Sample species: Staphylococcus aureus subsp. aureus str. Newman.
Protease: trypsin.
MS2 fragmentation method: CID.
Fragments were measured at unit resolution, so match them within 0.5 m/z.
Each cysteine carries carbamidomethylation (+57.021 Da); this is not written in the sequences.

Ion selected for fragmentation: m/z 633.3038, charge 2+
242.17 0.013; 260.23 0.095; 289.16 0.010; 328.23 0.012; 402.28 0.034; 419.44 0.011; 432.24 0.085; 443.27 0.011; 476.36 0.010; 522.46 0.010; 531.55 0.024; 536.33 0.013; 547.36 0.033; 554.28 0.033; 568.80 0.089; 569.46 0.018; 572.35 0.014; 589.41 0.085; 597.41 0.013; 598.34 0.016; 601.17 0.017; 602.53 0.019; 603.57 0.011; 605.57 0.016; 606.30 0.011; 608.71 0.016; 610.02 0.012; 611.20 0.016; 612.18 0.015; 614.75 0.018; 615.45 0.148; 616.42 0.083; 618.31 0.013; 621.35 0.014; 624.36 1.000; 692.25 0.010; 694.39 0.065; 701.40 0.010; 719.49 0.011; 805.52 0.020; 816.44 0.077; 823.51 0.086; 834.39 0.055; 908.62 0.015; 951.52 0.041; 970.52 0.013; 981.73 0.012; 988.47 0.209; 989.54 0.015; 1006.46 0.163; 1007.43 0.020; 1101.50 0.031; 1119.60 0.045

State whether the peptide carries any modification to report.
No.

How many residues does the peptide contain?
It contains 11 residues.

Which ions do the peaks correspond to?
624.36 precursor-H2O++
988.47 b9-H2O
1006.46 b9
260.23 y2
568.80 y10++
823.51 y7
432.24 y4
816.44 b7-H2O
694.39 y6
834.39 b7
951.52 y8
554.28 b5-H2O
547.36 y5
1101.50 b10-H2O
531.55 y9-H2O++
805.52 y7-H2O
1007.43 b9 M+1
989.54 b9-H2O M+1

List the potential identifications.
1) EGQKEFDGDIK (99%)